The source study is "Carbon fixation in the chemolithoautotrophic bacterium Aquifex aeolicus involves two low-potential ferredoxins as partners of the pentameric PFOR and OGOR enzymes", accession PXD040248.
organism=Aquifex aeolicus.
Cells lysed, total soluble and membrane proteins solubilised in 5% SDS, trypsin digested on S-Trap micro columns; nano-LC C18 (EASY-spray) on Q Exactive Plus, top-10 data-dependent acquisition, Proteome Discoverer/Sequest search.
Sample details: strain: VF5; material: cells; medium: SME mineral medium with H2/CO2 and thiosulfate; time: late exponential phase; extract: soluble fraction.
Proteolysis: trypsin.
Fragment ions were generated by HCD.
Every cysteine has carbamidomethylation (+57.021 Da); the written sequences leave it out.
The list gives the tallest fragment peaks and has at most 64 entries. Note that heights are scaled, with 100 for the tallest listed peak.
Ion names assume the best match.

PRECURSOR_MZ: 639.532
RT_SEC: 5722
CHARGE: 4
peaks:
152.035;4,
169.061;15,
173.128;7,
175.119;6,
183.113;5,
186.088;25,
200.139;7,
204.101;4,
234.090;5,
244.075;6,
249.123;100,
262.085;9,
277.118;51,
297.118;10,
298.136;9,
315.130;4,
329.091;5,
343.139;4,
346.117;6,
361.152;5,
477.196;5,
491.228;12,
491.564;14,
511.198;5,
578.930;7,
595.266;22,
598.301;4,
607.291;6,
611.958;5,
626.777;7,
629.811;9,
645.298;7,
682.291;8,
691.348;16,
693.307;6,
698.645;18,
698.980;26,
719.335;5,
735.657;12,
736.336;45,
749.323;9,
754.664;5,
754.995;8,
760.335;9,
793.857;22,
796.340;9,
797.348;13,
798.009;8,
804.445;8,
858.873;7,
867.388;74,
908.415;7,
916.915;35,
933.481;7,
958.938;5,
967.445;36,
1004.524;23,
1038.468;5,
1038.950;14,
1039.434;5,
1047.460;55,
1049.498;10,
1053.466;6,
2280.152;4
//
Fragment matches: 175.119 y1 | 595.266 y4 | 298.136 y4++ | 682.291 y5 | 796.340 y6 | 1053.466 y8 | 736.336 y11++ | 491.228 y11+++ | 793.857 y12++ | 867.388 y13++ | 916.915 y14++ | 967.445 y15++ | 645.298 y15+++ | 1047.460 y16++ | 698.645 y16+++ | 760.335 y18+++ | 277.118 b2 | 858.873 y13-NH3++ | 908.415 y14-NH3++ | 958.938 y15-NH3++ | 1038.468 y16-H2O++ | 1038.950 y16-NH3++ | 249.123 a2 | 186.088 int. GQ | 234.090 int. CT-CO | 244.075 int. CT-H2O | 262.085 int. CT | 297.118 int. EGQ-H2O | 315.130 int. EGQ | 346.117 int. GQC | 361.152 int. CTV | 491.564 y11+++ 13C | 698.980 y16+++ 13C
Putative peptide: FEGQCTVFDFRDKENSPCYR (high)
Mods: only the fixed ones
Elemental formula: C110H159N31O36S2
Theoretical neutral mass: 2554.1005 Da
Cleavages seen: 12 of 19
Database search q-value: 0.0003
Protein match: Molybdopterin-synthase adenylyltransferase (moeB, O67348)
Protein's organism: Aquifex aeolicus
Precursor neutral mass: 2554.099 Da